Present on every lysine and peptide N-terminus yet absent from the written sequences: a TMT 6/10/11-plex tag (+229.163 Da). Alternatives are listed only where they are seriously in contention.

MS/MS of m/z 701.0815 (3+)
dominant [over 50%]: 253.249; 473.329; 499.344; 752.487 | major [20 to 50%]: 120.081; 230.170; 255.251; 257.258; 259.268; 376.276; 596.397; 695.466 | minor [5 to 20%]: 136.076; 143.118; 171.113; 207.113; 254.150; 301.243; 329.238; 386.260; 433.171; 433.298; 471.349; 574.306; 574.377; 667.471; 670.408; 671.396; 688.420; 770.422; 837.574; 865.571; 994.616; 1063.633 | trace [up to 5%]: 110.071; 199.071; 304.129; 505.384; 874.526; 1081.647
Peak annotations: 376.276 y1 +K, 433.298 y2 +G, 574.306 b4, 770.422 b6 +PV, 136.076 Imm-Y, 230.170 whole tag
Peptide: GGETPVPLLTPYTLGK (0.90)
PTMs: only the fixed ones | Elemental formula: C92[13C]8H163N19[15N]2O27 | Theoretical neutral mass: 2100.2236 Da | Precursor error: -0.5 ppm | Bonds covered: 4 of 15 | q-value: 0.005 | Taxon: Pisum sativum | Precursor neutral mass: 2100.223 Da
Probable second peptide in the scan: VGLPVGIESFSVNTPK (3+), giving 386.260 b2, 473.329 y2, 499.344 b3, 574.377 y3, 596.397 b4, 688.420 y4, 695.466 b5, 752.487 b6, 865.571 b7, 994.616 b8, 1081.647 b9

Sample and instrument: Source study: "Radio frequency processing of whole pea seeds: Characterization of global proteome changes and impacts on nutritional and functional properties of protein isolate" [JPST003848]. The sample comes from Lathyrus oleraceus subsp. oleraceus. Conditions of this sample: material: seed protein isolate. The peptides come from proteins digested with trypsin. MS instrument: Q Exactive.